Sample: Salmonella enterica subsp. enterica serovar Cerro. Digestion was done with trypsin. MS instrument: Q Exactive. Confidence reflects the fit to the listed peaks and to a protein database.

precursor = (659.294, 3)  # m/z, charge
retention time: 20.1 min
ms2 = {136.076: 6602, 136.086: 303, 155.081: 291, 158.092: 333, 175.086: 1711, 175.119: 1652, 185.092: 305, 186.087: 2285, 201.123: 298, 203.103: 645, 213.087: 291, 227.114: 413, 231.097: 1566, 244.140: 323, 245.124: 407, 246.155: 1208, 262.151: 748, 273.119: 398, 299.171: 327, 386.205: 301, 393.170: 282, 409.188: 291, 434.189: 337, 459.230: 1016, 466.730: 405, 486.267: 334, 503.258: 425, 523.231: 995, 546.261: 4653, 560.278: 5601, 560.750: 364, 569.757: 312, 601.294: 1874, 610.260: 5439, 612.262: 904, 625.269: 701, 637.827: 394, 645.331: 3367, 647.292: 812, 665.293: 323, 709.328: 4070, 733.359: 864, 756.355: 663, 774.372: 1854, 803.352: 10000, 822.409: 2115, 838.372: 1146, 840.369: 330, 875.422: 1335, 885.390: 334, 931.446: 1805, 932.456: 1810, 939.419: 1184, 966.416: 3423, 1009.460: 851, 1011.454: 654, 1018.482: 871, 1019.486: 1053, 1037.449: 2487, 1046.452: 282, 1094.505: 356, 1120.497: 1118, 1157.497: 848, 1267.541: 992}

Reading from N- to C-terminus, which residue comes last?
Arginine, R.

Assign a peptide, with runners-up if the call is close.
SRIEDSDYATEVSNM[+15.9949]SR
Probability: 99%

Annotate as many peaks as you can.
803.352 [b7] | 136.076 [imm. Y] | 610.260 [y5] | 546.261 [y5-CH4SO] | 709.328 [y6] | 966.416 [b8] | 645.331 [y6-CH4SO] | 1037.449 [b9] | 601.294 [b5] | 774.372 [y7-CH4SO] | 175.119 [y1] | 231.097 [internal TE] | 875.422 [y8-CH4SO] | 939.419 [y8] | 838.372 [y7] | 1120.497 [b10-H2O] | 459.230 [y4-CH4SO] | 523.231 [y4] | 1267.541 [b11] | 1009.460 [a9] | 262.151 [y2] | 625.269 [b11-H2O++] | 203.103 [internal TE-CO] | 227.114 [b2-NH3] | 245.124 [y2-NH3] | 560.750 [b10-H2O++] | 486.267 [b4] | 158.092 [y1-NH3] | 244.140 [b2] | 569.757 [b10++] | 213.087 [internal TE-H2O] | 409.188 [y3]

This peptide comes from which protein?
Flagellin (fliC, P06179, Salmonella typhimurium), residues 452 to 468; the same sequence is also encoded elsewhere (other genes: 8).